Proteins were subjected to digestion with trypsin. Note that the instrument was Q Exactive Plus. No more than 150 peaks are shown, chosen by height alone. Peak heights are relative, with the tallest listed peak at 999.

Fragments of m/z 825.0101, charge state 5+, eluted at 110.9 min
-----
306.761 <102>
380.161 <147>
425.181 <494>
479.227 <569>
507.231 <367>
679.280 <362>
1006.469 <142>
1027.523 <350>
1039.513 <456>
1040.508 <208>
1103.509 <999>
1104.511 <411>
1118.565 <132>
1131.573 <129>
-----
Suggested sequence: YNFVTPLTHM[+15.9949]VVTKPEGQEQFQVAEKPVEVGDGM[+15.9949]QR, 0.60 or something else, 0.40
Peak identities:
ion	m/z
b3	425.181
y4	507.231
y6	679.280
y9	1006.469
y10-64	1039.513
y10-64 13C	1040.508
y10	1103.509
y10 13C	1104.511